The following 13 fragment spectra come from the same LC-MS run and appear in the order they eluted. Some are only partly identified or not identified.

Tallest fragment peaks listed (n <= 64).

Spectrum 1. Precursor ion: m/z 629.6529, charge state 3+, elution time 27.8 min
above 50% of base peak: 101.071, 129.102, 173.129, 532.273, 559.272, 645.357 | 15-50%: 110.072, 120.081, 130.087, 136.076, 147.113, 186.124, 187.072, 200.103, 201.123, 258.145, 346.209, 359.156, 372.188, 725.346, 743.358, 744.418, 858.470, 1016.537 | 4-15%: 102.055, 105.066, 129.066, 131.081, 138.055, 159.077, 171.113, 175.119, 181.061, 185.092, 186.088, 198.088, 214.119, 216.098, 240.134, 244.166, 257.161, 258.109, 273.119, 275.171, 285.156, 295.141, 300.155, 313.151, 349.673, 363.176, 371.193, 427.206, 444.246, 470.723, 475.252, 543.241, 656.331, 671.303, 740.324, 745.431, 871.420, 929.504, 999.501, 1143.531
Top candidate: SLKDDPSQSANVLGEAQK (99%)
Matched intensity: 85%
Backbone bonds with an ion: 15 of 17
Protein: Immunoglobulin G-binding protein A (spa, P38507)
What each peak is:
147.113,y1
275.171,y2
346.209,y3
475.252,y4
532.273,y5
645.357,y6
858.470,y8
929.504,y9
1016.537,y10
201.123,b2
444.246,b4
559.272,b5
656.331,b6
743.358,b7
871.420,b8
1143.531,b11
129.102,y1-H2O
130.087,y1-NH3
257.161,y2-H2O
258.145,y2-NH3
725.346,b7-H2O
363.176,b7-H2O++
427.206,b8-H2O++
470.723,b9-H2O++
173.129,a2
131.081,internal SA-CO
159.077,internal SA
171.113,internal LG
185.092,internal PS
186.088,internal AN
186.124,internal NV-CO
187.072,internal GE
198.088,internal SQ-H2O
200.103,internal AQ
214.119,internal NV
216.098,internal SQ
258.109,internal GEA
273.119,internal SAN
285.156,internal ANV
295.141,internal PSQ-H2O
300.155,internal LGE
313.151,internal PSQ
359.156,internal KDD
371.193,internal LGEA
372.188,internal SANV
101.071,immonium Q
102.055,immonium E

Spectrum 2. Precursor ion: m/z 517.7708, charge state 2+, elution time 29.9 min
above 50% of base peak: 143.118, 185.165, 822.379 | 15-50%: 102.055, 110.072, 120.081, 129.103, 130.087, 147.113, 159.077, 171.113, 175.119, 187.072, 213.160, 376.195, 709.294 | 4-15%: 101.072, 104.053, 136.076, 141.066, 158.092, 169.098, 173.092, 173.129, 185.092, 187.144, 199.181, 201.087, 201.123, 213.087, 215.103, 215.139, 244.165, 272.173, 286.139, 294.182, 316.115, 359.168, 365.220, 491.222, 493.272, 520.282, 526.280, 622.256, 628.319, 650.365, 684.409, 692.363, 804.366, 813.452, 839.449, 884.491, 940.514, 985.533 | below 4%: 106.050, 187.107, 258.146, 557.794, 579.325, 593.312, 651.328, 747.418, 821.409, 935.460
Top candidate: VILSMDNSR (99%)
Matched intensity: 31%
Backbone bonds with an ion: 6 of 8
Protein: Keratin, type II cytoskeletal 2 epidermal (KRT2, P35908)
What each peak is:
175.119,y1
376.195,y3
491.222,y4
709.294,y6
822.379,y7
935.460,y8
213.160,b2
158.092,y1-NH3
359.168,y3-NH3
804.366,y7-H2O
185.165,a2
104.053,immonium M

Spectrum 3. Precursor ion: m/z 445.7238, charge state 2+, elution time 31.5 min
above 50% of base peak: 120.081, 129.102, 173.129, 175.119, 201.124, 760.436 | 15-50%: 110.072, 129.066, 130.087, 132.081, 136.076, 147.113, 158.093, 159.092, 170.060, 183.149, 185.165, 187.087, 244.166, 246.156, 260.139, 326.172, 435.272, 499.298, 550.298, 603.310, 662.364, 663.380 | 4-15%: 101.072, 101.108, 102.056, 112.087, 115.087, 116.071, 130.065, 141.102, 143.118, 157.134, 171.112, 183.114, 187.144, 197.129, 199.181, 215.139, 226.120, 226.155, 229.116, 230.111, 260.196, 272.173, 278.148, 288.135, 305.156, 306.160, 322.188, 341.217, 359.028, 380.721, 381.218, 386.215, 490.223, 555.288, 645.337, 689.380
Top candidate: TWLEDAR (90%)
Matched intensity: 18%
Backbone bonds with an ion: 4 of 6
Protein: Ras-related protein Rab-2A (RAB2A, P61019)
What each peak is:
175.119,y1
246.156,y2
490.223,y4
603.310,y5
288.135,b2
158.093,y1-NH3
260.139,a2
102.056,immonium E
112.087,immonium R-NH3
159.092,immonium W

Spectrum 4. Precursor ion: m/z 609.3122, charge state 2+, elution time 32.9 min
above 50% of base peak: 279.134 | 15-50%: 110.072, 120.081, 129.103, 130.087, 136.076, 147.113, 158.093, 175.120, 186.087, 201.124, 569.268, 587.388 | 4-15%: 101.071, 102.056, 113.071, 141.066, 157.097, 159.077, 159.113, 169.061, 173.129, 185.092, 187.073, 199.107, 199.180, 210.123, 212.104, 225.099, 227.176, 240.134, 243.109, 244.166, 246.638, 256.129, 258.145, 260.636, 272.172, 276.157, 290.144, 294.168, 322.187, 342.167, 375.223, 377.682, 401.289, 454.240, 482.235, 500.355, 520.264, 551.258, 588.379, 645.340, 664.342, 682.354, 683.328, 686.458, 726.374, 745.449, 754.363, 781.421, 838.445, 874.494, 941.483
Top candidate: TTAAHSLVGTPY (99%)
Matched intensity: 35%
Backbone bonds with an ion: 6 of 11
What each peak is:
279.134,y2
482.235,b5
569.268,b6
682.354,b7
781.421,b8
838.445,b9
185.092,b2-H2O
256.129,b3-H2O
551.258,b6-H2O
664.342,b7-H2O
454.240,a5
240.134,internal VGT-H2O
258.145,internal VGT
110.072,immonium H
136.076,immonium Y

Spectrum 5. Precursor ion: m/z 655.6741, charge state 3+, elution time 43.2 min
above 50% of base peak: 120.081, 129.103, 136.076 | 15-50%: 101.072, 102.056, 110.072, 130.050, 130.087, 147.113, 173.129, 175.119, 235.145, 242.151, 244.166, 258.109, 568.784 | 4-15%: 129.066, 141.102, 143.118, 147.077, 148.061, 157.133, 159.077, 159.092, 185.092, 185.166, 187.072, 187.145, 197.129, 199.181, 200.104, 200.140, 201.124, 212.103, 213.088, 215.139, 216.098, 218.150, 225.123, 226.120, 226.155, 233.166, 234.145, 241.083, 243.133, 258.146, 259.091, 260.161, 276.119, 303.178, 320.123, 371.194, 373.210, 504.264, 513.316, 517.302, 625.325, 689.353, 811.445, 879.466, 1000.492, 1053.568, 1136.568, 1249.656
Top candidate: KLHEEEIQELQAQIQE (90%)
Matched intensity: 26%
Backbone bonds with an ion: 7 of 15
Protein: Vimentin (VIM, P08670)
What each peak is:
148.061,y1
276.119,y2
879.466,b7
504.264,b8++
1136.568,b9
568.784,b9++
1249.656,b10
625.325,b10++
689.353,b11++
130.050,y1-H2O
258.109,y2-H2O
259.091,y2-NH3
371.194,y3-H2O
811.445,y7-H2O
101.072,immonium Q
102.056,immonium E
110.072,immonium H

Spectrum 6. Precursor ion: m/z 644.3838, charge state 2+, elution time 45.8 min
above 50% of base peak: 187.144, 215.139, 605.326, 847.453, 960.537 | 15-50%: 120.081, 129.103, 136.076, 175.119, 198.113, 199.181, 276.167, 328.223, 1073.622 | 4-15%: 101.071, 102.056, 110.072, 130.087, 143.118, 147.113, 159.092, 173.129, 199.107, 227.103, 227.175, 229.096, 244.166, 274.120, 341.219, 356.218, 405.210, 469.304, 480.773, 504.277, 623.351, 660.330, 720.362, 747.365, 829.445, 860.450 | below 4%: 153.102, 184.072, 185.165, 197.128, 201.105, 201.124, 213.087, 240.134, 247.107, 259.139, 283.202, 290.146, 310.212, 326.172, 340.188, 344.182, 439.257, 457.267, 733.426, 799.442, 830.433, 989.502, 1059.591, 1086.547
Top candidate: TLLIK(glut)TVETR (90%)
Matched intensity: 69%
Backbone bonds with an ion: 8 of 9
Protein: Vimentin (VIM, P08670)
What each peak is:
175.119,y1
276.167,y2
405.210,y3
504.277,y4
605.326,y5
847.453,y6
960.537,y7
480.773,y7++
1073.622,y8
215.139,b2
328.223,b3
259.139,y2-NH3
829.445,y6-H2O
830.433,y6-NH3
197.128,b2-H2O
310.212,b3-H2O
187.144,a2
173.129,internal TV-CO
199.181,internal LL-CO
201.124,internal TV
227.175,internal LL
326.172,internal K(glut)T-H2O
344.182,internal K(glut)T
356.218,internal IK(glut)
439.257,internal IK(glut)T-H2O
457.267,internal IK(glut)T
469.304,internal LIK(glut)
102.056,immonium E

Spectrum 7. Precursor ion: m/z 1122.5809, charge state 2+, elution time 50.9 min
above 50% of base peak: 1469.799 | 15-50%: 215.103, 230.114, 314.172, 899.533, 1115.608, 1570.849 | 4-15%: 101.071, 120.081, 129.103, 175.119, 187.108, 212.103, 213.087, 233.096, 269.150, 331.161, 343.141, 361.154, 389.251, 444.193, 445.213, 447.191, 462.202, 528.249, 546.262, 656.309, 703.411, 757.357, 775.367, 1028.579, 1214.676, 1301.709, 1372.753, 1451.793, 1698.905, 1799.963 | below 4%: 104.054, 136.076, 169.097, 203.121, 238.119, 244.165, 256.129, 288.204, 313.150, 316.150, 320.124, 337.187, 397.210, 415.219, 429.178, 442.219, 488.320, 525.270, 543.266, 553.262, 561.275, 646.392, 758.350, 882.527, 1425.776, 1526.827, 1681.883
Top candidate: DVVMTQTPASVSEPVGGTVT(fo)IK (85%) / none of these (15%)
Matched intensity: 78%
Backbone bonds with an ion: 16 of 21
What each peak is:
389.251,y3
488.320,y4
646.392,y6
703.411,y7
899.533,y9
1028.579,y10
1115.608,y11
1214.676,y12
1301.709,y13
1372.753,y14
1469.799,y15
1570.849,y16
1698.905,y17
1799.963,y18
215.103,b2
314.172,b3
445.213,b4
546.262,b5
775.367,b7
129.103,y1-H2O
1451.793,y15-H2O
1681.883,y17-NH3
528.249,b5-H2O
656.309,b6-H2O
757.357,b7-H2O
758.350,b7-NH3
187.108,a2
169.097,internal PA
212.103,internal TQ-H2O
230.114,internal TQ
233.096,internal MT
101.071,immonium Q
104.054,immonium M

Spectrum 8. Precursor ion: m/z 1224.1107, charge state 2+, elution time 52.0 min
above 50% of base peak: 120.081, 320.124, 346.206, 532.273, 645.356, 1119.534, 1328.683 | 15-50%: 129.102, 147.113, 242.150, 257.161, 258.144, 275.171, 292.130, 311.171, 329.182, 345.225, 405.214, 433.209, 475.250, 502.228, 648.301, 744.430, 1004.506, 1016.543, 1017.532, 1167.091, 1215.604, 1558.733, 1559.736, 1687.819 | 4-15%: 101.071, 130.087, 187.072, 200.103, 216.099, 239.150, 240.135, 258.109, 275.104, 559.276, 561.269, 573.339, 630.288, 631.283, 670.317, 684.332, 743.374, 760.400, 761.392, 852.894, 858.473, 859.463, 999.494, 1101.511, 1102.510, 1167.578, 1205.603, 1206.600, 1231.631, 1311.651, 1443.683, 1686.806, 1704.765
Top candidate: N(deam)GFIQSLKDDPSQSANVLGEAQK (99%)
Matched intensity: 80%
Backbone bonds with an ion: 18 of 22
Protein: Immunoglobulin G-binding protein A (spa, P38507)
What each peak is:
147.113,y1
275.171,y2
346.206,y3
475.250,y4
532.273,y5
645.356,y6
744.430,y7
858.473,y8
1016.543,y10
1231.631,y12
1328.683,y13
1558.733,y15
1686.806,y16
320.124,b3
433.209,b4
561.269,b5
648.301,b6
761.392,b7
1004.506,b9
1119.534,b10
129.102,y1-H2O
130.087,y1-NH3
257.161,y2-H2O
258.144,y2-NH3
329.182,y3-NH3
1311.651,y13-NH3
630.288,b6-H2O
631.283,b6-NH3
743.374,b7-H2O
1101.511,b10-H2O
1102.510,b10-NH3
292.130,a3
405.214,a4
1215.604,parent-NH3++
187.072,internal GE
200.103,internal AQ
216.099,internal QS
242.150,internal IQ
258.109,internal GEA
101.071,immonium Q
120.081,immonium F
1559.736,y15 M+1
1687.819,y16 M+1

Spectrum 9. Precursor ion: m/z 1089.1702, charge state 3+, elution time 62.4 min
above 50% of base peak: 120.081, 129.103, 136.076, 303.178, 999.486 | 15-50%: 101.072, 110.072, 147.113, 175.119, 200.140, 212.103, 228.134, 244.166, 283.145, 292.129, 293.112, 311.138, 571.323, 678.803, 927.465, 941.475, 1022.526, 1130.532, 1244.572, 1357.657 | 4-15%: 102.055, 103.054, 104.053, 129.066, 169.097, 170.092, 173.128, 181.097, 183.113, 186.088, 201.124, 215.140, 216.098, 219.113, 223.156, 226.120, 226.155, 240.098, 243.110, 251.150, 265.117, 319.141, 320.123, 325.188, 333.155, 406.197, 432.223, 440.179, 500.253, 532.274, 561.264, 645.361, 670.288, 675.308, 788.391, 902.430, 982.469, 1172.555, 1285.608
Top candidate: AD(-h2o)NNFNKEQQNAFYEILNMPNLNEEQR (25%) / ADNNFNKE(-h2o)QQNAFYEILNMPNLNEEQR (10%) / none of these (65%)
Localization is not certain.
What each peak is for the first candidate:
175.119,y1
303.178,y2
432.223,y3
561.264,y4
675.308,y5
788.391,y6
902.430,y7
999.486,y8
500.253,y8++
1130.532,y9
1244.572,y10
1357.657,y11
678.803,b12++
982.469,y8-NH3
670.288,b12-NH3++
186.088,internal NA
200.140,internal LN-CO
212.103,internal PN
219.113,internal AF
228.134,internal LN
243.110,internal QN
265.117,internal YE-CO
283.145,internal FY-CO
293.112,internal YE
311.138,internal FY
325.188,internal PNL
333.155,internal NAF
406.197,internal YEI
101.072,immonium Q
102.055,immonium E
104.053,immonium M
120.081,immonium F
136.076,immonium Y

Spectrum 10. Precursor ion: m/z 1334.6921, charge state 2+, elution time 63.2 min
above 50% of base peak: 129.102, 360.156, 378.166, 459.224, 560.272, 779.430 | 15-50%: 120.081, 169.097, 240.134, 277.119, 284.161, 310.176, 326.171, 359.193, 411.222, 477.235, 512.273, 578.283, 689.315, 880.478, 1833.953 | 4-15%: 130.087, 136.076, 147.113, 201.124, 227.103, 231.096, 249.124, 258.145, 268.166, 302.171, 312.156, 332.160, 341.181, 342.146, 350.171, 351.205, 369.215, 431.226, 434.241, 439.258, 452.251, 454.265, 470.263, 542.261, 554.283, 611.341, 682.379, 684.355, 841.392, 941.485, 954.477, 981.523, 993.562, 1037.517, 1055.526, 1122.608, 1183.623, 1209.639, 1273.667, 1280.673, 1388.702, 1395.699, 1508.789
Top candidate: (fo)-TFTVTEKPEVIDASELTPAVTTYK (90%)
Matched intensity: 91%
Backbone bonds with an ion: 20 of 23
Protein: Immunoglobulin G-binding protein G (spg, P06654)
What each peak is:
147.113,y1
310.176,y2
411.222,y3
512.273,y4
611.341,y5
682.379,y6
779.430,y7
880.478,y8
993.562,y9
1122.608,y10
1209.639,y11
1280.673,y12
1395.699,y13
1508.789,y14
1833.953,y17
981.523,y18++
277.119,b2
378.166,b3
477.235,b4
578.283,b5
1273.667,b11
1388.702,b12
129.102,y1-H2O
130.087,y1-NH3
360.156,b3-H2O
459.224,b4-H2O
560.272,b5-H2O
689.315,b6-H2O
249.124,a2
350.171,a3
169.097,internal PA
201.124,internal TV
227.103,internal PE
231.096,internal TE
240.134,internal EK-H2O
258.145,internal EK
268.166,internal PAV
284.161,internal TVT-H2O
302.171,internal TVT
326.171,internal PEV
341.181,internal TEK-H2O
359.193,internal TEK
369.215,internal TPAV
439.258,internal PEVI
454.265,internal KPEV
470.263,internal PAVTT
554.283,internal PEVID
120.081,immonium F
136.076,immonium Y

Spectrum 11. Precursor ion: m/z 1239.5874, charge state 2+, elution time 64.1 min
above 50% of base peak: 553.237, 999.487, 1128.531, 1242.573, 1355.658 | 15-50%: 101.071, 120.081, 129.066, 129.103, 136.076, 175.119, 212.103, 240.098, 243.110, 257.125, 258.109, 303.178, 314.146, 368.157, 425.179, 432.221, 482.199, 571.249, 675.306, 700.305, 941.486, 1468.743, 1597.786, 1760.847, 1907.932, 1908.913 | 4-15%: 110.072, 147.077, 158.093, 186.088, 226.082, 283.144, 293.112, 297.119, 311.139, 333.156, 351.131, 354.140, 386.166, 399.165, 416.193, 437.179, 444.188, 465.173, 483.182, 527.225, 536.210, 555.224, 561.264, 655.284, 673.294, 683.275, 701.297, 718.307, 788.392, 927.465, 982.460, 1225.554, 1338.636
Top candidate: unidentified

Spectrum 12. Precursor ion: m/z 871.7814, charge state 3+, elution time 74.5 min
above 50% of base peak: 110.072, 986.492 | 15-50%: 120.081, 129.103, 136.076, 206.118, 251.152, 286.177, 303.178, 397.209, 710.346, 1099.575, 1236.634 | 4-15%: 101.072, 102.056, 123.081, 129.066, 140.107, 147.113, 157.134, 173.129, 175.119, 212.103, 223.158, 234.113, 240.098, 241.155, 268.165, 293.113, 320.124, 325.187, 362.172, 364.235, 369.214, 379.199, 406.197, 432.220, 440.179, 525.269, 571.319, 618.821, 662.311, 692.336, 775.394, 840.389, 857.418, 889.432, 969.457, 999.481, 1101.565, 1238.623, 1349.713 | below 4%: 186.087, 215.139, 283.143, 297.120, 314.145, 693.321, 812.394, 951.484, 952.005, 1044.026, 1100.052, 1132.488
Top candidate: QQRAAVGVSMAHFSVSDALMSPPPK with an M+2 precursor (25%) / none of these (75%)
What each peak is:
147.113,y1
1100.052,y22++
1099.575,b11
1236.634,b12
618.821,b12++
1044.026,b20++
129.103,y1-H2O
240.098,b2-NH3
101.072,a1
379.199,internal SPPP
110.072,immonium H
120.081,immonium F

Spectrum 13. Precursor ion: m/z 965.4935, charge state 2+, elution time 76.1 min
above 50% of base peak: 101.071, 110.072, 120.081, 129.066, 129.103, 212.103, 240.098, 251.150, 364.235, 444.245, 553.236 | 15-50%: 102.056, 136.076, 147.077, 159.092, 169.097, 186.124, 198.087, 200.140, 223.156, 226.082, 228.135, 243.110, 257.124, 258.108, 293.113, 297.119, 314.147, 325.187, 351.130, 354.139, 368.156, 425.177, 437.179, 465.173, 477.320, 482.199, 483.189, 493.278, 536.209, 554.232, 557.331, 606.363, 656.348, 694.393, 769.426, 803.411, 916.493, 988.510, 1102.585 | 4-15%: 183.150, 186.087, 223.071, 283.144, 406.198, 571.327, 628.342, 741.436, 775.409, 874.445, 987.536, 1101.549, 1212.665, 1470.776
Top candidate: EQQNAFYEILHLPNLT (90%)
Matched intensity: 46%
Backbone bonds with an ion: 5 of 15
Protein: Immunoglobulin G-binding protein A (spa, P38507)
What each peak is:
444.245,y4
557.331,y5
694.393,y6
1212.665,y10
258.108,b2
240.098,b2-H2O
368.156,b3-H2O
482.199,b4-H2O
483.189,b4-NH3
553.236,b5-H2O
102.056,a1
314.147,internal QNA
325.187,internal LPN
364.235,internal ILH
406.198,internal YEI
477.320,internal ILHL
493.278,internal EILH
101.071,immonium Q
110.072,immonium H
120.081,immonium F
136.076,immonium Y

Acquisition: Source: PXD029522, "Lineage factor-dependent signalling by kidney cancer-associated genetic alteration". Sample source (organism): Homo sapiens. The sample: material: cells; health: clear cell renal cell carcinoma; treatment: anti-HIF2A pull-down. The digest was prepared with trypsin. Setup: Q Exactive, HCD.